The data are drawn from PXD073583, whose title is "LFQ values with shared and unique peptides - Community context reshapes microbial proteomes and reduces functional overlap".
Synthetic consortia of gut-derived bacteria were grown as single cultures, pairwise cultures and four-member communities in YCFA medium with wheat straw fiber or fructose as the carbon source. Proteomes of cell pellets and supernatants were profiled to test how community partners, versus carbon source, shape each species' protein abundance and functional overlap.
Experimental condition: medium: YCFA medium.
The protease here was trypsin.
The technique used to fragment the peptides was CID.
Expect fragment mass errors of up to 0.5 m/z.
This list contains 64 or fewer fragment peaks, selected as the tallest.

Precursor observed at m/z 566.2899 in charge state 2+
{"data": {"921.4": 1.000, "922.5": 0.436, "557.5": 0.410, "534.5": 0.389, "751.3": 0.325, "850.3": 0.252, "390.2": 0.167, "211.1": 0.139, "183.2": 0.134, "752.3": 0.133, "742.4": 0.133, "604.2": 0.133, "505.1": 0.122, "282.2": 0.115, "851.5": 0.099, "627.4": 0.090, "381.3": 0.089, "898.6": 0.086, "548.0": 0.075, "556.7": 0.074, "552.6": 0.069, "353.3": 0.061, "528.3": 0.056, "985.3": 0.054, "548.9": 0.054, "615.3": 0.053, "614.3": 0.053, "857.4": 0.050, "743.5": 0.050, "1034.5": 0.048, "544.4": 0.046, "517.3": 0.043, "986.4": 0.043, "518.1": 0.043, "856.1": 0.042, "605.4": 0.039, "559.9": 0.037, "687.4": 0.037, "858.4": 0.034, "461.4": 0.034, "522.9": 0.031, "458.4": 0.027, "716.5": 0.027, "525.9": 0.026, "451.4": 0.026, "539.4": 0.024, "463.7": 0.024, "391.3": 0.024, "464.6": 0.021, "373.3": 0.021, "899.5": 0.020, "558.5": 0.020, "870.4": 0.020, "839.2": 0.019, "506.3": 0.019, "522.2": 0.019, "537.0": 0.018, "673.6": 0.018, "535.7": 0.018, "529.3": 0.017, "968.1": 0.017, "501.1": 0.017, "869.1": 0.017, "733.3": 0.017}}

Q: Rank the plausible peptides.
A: PIAVM[+15.9949]VDNEK [99%]

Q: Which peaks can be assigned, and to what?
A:
921.4: y8
922.5: y8 13C
557.5: precursor-H2O(2+)
751.3: y6
850.3: y7
390.2: y3
211.1: b2
183.2: a2
752.3: y6 13C
742.4: b7
604.2: y5
505.1: y4
282.2: b3
851.5: y7 13C
627.4: b6
381.3: b4
353.3: a4
528.3: b5
985.3: b9
743.5: b7 13C
1034.5: y9
986.4: b9 13C
605.4: y5 13C
391.3: y3 13C
506.3: y4 13C
529.3: b5 13C

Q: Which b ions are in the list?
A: b2, b3, b4, b5, b6, b7 and b9.

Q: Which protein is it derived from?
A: DUF3048 domain-containing protein (SAMN02745229_01244, A0A1M5X2G3, Butyrivibrio fibrisolvens), residues 92 to 101.